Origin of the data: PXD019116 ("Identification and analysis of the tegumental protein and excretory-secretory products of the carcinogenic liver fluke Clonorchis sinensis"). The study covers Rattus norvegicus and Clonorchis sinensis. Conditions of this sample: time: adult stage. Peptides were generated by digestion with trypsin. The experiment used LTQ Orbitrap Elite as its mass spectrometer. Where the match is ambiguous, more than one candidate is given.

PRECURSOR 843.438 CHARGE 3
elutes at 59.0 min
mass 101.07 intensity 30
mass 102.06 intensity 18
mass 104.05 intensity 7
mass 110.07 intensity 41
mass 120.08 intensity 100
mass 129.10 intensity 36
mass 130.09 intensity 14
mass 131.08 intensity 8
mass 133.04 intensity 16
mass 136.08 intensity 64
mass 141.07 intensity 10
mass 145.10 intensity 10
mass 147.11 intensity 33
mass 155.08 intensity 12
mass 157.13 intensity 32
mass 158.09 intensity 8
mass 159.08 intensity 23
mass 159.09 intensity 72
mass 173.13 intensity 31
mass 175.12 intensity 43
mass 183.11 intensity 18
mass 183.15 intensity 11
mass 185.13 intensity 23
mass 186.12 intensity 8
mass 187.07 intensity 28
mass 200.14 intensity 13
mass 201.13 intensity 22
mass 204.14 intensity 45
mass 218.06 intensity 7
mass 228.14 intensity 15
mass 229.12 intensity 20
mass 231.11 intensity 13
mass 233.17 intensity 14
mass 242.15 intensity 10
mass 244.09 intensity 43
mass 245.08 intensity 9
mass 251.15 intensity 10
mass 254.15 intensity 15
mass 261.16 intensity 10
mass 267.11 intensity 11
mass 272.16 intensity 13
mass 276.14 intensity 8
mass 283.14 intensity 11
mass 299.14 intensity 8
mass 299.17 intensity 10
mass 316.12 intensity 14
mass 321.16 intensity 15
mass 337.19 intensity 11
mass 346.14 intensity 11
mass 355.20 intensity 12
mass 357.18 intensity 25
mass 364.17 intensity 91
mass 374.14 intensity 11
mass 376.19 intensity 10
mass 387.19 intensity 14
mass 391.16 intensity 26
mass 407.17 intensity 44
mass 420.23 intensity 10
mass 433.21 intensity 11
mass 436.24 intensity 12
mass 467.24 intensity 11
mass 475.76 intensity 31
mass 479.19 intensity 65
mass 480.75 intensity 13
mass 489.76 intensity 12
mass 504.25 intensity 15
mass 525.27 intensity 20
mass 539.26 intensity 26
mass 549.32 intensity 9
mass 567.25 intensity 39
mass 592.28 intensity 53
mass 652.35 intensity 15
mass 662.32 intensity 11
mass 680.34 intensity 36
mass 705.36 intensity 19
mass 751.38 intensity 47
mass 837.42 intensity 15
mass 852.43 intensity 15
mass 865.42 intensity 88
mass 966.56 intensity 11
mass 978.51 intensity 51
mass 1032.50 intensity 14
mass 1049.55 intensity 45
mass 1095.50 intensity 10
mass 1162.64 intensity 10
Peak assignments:
ion	m/z
y1 +K	147.11
y2 +G	204.14
y3 +C[+57.0215]	364.17
y4 +D	479.19
y5 +L	592.28
y6 +I	705.36
y7 +F	852.43
b5	567.25
b6 +L	680.34
b7 +A	751.38
b7(2+)	376.19
b8 +N	865.42
b8(2+)	433.21
b9 +L	978.51
b9(2+)	489.76
b10 +A	1049.55
b10(2+)	525.27
b11 +I	1162.64
y1-H2O	129.10
y1-NH3	130.09
y2-H2O	186.12
y9-H2O(2+)	539.26
b2-H2O	155.08
b3-H2O	283.14
b9-H2O(2+)	480.75
b13-NH3(2+)	652.35
a2	145.10
precursor-H2O(3+)	837.42
int(SA-CO)	131.08
int(SA-H2O)	141.07
int(LA-CO)	157.13
int(SA)	159.08
int(IS-CO)	173.13
int(IS-H2O)	183.11
int(LA)	185.13
int(NL-CO)	200.14
int(IS)	201.13
int(C[+57.0215]G)	218.06
int(NL)	228.14
int(LD)	229.12
int(FI-CO)	233.17
int(DQ)	244.09
int(HL)	251.15
int(AIS-H2O)	254.15
int(FI)	261.16
int(EH)	267.11
int(AIS)	272.16
int(QF)	276.14
int(LAN)	299.17
int(LDQ)	357.18
int(SALD)	387.19
int(DQF)	391.16
int(LDQF)	504.25
Q immonium	101.07
E immonium	102.06
H immonium	110.07
F immonium	120.08
C(cam) immonium	133.04
Rank 1: ATQEHLANLAISALDQFILDC[+57.0215]GK - 0.99
Modifications: carbamidomethylation on C21
Theoretical neutral mass: 2527.2741 Da
Bonds covered: 14 of 22
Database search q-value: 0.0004